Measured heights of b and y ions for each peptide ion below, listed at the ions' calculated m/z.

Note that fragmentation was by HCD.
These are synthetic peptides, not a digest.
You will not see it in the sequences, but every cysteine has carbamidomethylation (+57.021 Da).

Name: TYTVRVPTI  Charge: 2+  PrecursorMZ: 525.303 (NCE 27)
#1 132.1019;60 y1
#2 233.1496;18 y2
#3 265.1183;218 b2
#4 311.1714;3 b5 2+
#5 330.2024;115 y3
#6 360.7056;14 b6 2+
#7 366.1660;35 b3
#8 393.2476;8 y7 2+
#9 409.2320;21 b7 2+
#10 429.2708;23 y4
#11 459.7558;20 b8 2+
#12 474.7793;9 y8 2+
#13 585.3719;77 y5
#14 621.3355;62 b5
#15 684.4403;158 y6
#16 720.4039;121 b6
#17 785.4880;999 y7
#18 817.4567;10 b7
#19 918.5043;72 b8
#20 948.5513;32 y8

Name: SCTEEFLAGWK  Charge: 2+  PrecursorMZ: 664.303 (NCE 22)
#1 147.1128;128 y1
#2 248.0699;905 b2
#3 333.1921;65 y2
#4 349.1176;147 b3
#5 390.2136;256 y3
#6 461.2507;230 y4
#7 478.1602;97 b4
#8 490.2478;9 y8 2+
#9 540.7717;46 y9 2+
#10 574.3348;141 y5
#11 607.2028;90 b5
#12 620.7870;158 y10 2+
#13 721.4032;236 y6
#14 754.2712;48 b6
#15 850.4457;287 y7
#16 867.3553;55 b7
#17 938.3924;70 b8
#18 979.4883;320 y8
#19 995.4139;27 b9
#20 1080.5360;999 y9
#21 1181.4932;43 b10

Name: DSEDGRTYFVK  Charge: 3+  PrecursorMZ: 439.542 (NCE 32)
#1 147.1128;999 y1
#2 197.1284;20 y3 2+
#3 203.0663;155 b2
#4 246.1812;211 y2
#5 332.1089;12 b3
#6 393.2496;107 y3
#7 435.7452;498 y7 2+
#8 493.2587;506 y8 2+
#9 556.3130;41 y4
#10 557.7800;322 y9 2+
#11 601.2960;126 y10 2+
#12 657.3607;29 y5
#13 985.5101;25 y8

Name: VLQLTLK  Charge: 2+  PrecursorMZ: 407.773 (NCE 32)
#1 147.1128;740 y1
#2 213.1598;463 b2
#3 260.1969;363 y2
#4 341.2183;168 b3
#5 361.2445;602 y3
#6 474.3286;804 y4
#7 602.3872;988 y5
#8 715.4713;999 y6

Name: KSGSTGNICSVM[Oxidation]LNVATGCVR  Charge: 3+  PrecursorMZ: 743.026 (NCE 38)
#1 175.1190;224 y1
#2 216.1343;14 b2
#3 273.1557;14 b3
#4 274.1874;53 y2
#5 316.6536;20 b7 2+
#6 360.1878;30 b4
#7 373.1956;55 b8 2+
#8 434.2180;41 y3
#9 453.2109;13 b9 2+
#10 461.2354;35 b5
#11 491.2395;240 y4
#12 496.7269;19 b10 2+
#13 518.2569;37 b6
#14 592.2872;430 y5
#15 619.7788;16 b12 2+
#16 632.2998;324 b7
#17 663.3243;999 y6
#18 745.3839;217 b8
#19 762.3927;388 y7
#20 876.4356;449 y8
#21 905.4146;79 b9
#22 989.5197;249 y9
#23 992.4466;116 b10
#24 1091.5150;108 b11
#25 1136.5551;34 y10
#26 1238.5504;34 b12
#27 1351.6344;12 b13

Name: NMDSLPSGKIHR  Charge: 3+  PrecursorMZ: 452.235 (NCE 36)
#1 175.1190;332 y1
#2 246.0907;44 b2
#3 277.1821;14 y4 2+
#4 305.6928;23 y5 2+
#5 312.1779;191 y2
#6 349.2088;169 y6 2+
#7 397.7352;773 y7 2+
#8 425.2619;243 y3
#9 454.2773;21 y8 2+
#10 553.3569;25 y4
#11 555.3067;22 y10 2+
#12 610.3784;209 y5
#13 697.4104;452 y6
#14 794.4631;999 y7
#15 907.5472;23 y8

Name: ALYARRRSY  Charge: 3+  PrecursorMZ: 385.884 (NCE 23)
#1 182.0812;180 y1
#2 185.1284;192 b2
#3 486.2621;999 y7 2+
#4 542.8041;289 y8 2+

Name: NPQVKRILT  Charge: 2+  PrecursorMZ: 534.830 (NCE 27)
#1 120.0655;57 y1
#2 212.1030;38 b2
#3 233.1496;35 y2
#4 340.1616;112 b3
#5 362.2166;48 b6 2+
#6 429.2820;149 y7 2+
#7 439.2299;80 b4
#8 475.3007;476 b8 2+
#9 477.8084;999 y8 2+
#10 502.3347;100 y4
#11 630.4297;195 y5
#12 723.4260;32 b6
#13 729.4981;239 y6
#14 836.5101;39 b7
#15 857.5567;125 y7
#16 954.6095;17 y8

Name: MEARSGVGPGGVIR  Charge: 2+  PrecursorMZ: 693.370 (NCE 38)
#1 175.1190;534 y1
#2 261.0904;252 b2
#3 288.2030;55 y2
#4 332.1275;73 b3
#5 387.2714;23 y3
#6 471.7267;43 b10 2+
#7 488.2286;107 b4
#8 500.2375;193 b11 2+
#9 501.3144;30 y5
#10 527.8094;40 y11 2+
#11 563.3280;999 y12 2+
#12 575.2606;36 b5
#13 598.3671;136 y6
#14 655.3886;406 y7
#15 731.3505;53 b7
#16 754.4570;76 y8
#17 788.3719;94 b8
#18 811.4785;206 y9
#19 898.5105;394 y10
#20 942.4462;33 b10
#21 999.4677;217 b11
#22 1098.5360;156 b12
#23 1211.6201;71 b13

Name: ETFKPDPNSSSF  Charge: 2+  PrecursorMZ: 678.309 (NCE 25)
#1 166.0863;594 y1
#2 231.0975;153 b2
#3 253.1183;999 y2
#4 340.1503;129 y3
#5 378.1660;52 b3
#6 408.2003;9 b7 2+
#7 427.1823;68 y4
#8 465.2218;79 b8 2+
#9 506.2609;67 b4
#10 508.7378;134 b9 2+
#11 541.2253;12 y5
#12 552.2538;48 b10 2+
#13 563.2642;36 y10 2+
#14 595.7698;42 b11 2+
#15 603.3137;9 b5
#16 613.7880;8 y11 2+
#17 638.2780;278 y6
#18 718.3406;251 b6
#19 753.3050;17 y7
#20 815.3934;24 b7
#21 850.3577;322 y8
#22 929.4363;198 b8
#23 978.4527;119 y9
#24 1016.4683;217 b9
#25 1103.5004;309 b10
#26 1125.5211;153 y10
#27 1190.5323;121 b11

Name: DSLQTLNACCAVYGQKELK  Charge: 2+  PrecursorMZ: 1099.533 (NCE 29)
#1 203.0663;136 b2
#2 260.1969;210 y2
#3 316.1503;116 b3
#4 389.2395;201 y3
#5 444.2089;331 b4
#6 517.3344;256 y4
#7 545.2566;421 b5
#8 658.3406;138 b6
#9 702.4145;726 y6
#10 770.8660;171 y13 2+
#11 827.4080;304 y14 2+
#12 843.4207;349 b8
#13 865.4778;999 y7
#14 877.9318;446 y15 2+
#15 941.9611;297 y16 2+
#16 964.5462;325 y8
#17 998.5032;166 y17 2+
#18 1035.5834;327 y9
#19 1042.0192;240 y18 2+
#20 1195.6140;284 y10
#21 1355.6447;327 y11
#22 1426.6818;426 y12
#23 1540.7246;353 y13

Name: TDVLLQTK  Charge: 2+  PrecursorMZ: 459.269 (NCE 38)
#1 147.1128;999 y1
#2 217.0819;848 b2
#3 248.1605;501 y2
#4 316.1503;154 b3
#5 376.2191;291 y3
#6 489.3031;555 y4
#7 602.3872;394 y5
#8 701.4556;292 y6

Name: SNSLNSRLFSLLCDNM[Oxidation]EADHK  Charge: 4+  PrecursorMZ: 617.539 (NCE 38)
#1 147.1128;272 y1
#2 202.0822;999 b2
#3 284.1717;900 y2
#4 289.1143;223 b3
#5 399.1987;193 y3
#6 430.6820;81 y7 2+
#7 470.2358;307 y4
#8 488.1955;39 y8 2+
#9 568.2108;200 y9 2+
#10 599.2784;293 y5
#11 624.7528;105 y10 2+
#12 746.3138;156 y6
#13 759.3744;76 b7
#14 860.3567;154 y7
#15 872.4584;58 b8
#16 975.3836;212 y8
#17 1135.4143;239 y9
#18 1219.6429;34 b11
#19 1248.4983;72 y10

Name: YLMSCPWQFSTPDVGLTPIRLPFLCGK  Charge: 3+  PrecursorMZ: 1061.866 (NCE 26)
#1 147.1128;27 y1
#2 204.1343;72 y2
#3 277.1547;999 b2
#4 364.1649;180 y3
#5 408.1952;271 b3
#6 495.2272;196 b4
#7 600.8497;121 y10 2+
#8 624.3174;12 y5
#9 651.3735;69 y11 2+
#10 655.2578;257 b5
#11 707.9156;20 y12 2+
#12 721.3702;119 y6
#13 736.4263;123 y13 2+
#14 752.3106;13 b6
#15 785.9605;167 y14 2+
#16 834.4542;33 y7
#17 892.0004;407 y16 2+
#18 938.3899;57 b7
#19 942.5242;148 y17 2+
#20 986.0402;368 y18 2+
#21 990.5554;38 y8
#22 1059.5745;474 y19 2+
#23 1066.4485;69 b8
#24 1123.6038;170 y20 2+
#25 1200.6921;169 y10
#26 1213.5168;53 b9
#27 1216.6434;83 y21 2+
#28 1265.1698;874 y22 2+
#29 1301.7399;57 y11
#30 1345.1851;67 y23 2+
#31 1388.7010;104 y24 2+
#32 1401.5966;14 b11
#33 1454.2213;64 y25 2+
#34 1471.8453;69 y13
#35 1570.9138;44 y14
#36 1782.9935;76 y16